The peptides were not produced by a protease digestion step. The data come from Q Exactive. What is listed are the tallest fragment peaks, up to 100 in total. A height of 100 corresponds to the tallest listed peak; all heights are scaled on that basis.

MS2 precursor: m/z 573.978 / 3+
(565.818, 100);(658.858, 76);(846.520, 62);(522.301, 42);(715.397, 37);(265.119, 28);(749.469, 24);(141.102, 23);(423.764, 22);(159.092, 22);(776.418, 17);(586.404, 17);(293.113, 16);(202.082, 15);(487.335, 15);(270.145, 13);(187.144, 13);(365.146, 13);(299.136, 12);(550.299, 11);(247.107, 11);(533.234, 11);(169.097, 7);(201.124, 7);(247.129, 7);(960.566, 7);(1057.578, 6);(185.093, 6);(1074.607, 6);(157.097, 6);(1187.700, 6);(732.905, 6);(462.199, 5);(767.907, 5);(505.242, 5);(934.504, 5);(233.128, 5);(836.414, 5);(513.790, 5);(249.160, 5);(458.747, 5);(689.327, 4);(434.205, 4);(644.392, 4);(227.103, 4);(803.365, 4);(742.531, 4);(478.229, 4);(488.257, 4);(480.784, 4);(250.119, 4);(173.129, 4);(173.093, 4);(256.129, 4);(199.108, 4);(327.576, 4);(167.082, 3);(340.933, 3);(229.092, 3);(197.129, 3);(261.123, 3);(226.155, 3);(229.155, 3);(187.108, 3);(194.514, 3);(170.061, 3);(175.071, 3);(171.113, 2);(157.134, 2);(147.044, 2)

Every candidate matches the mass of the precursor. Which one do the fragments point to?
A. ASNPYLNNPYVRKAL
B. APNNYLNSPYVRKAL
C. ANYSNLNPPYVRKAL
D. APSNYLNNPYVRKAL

Answer: D

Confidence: 0.99
Assigned peaks:
846.520  y7
749.469  y6
141.102  a2
423.764  y7 2+
776.418  y13 2+
586.404  y5
487.335  y4
365.146  internal SNY
299.136  internal PSN
550.299  y14 3+
533.234  b5
169.097  b2
960.566  y8
1057.578  y9-NH3
1074.607  y9
1187.700  y10
732.905  y12 2+
462.199  internal PSNY
767.907  y13-NH3 2+
505.242  a5
689.327  internal PSNYLN
644.392  internal PYVRK
478.229  internal SNYL
480.784  y8 2+
256.129  b3